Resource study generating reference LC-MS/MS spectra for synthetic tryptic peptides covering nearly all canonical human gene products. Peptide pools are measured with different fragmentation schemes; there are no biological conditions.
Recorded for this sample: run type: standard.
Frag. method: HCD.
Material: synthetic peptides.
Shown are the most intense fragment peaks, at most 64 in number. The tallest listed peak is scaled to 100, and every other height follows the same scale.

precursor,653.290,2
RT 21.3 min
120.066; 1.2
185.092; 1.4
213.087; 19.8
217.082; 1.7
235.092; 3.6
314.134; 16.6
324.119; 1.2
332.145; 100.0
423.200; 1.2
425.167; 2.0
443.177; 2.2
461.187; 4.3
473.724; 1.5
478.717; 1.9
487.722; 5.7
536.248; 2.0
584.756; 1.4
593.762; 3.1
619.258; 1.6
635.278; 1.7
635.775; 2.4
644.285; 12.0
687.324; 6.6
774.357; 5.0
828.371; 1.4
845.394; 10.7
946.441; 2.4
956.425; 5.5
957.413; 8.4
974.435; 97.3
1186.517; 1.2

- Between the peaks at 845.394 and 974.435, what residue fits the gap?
  They sit 129.041 apart, and that matches glutamate (E) (residue mass 129.043).

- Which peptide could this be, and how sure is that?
  - QREC[Carbamidomethyl]LSAEPDT (prob. 0.99)

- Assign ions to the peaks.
  120.066 y1+ +T; 235.092 y2+ +D; 332.145 y3+ +P; 461.187 y4+ +E; 619.258 y6+ +SA; 687.324 b5+; 774.357 b6+ +S; 845.394 b7+ +A; 423.200 b7++; 974.435 b8+ +E; 487.722 b8++; 536.248 b9++ +P; 1186.517 b10+ +D; 593.762 b10++; 217.082 y2-H2O+; 314.134 y3-H2O+; 443.177 y4-H2O+; 828.371 b7-NH3+; 956.425 b8-H2O+; 957.413 b8-NH3+; 478.717 b8-H2O++; 584.756 b10-H2O++; 946.441 a8+; 644.285 precursor-H2O++; 185.092 internal PD-CO; 213.087 internal PD

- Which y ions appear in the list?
  y1, y2, y3, y4 and y6.

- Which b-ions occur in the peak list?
  b5, b6, b7, b8, b9 and b10.

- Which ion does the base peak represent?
  The peak at m/z 332.145 belongs to y3+, i.e. the last 3 residues (PDT), charge 1+.

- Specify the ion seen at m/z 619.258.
  It is y6+ at m/z 619.258: the last 6 residues (SAEPDT), charge 1+.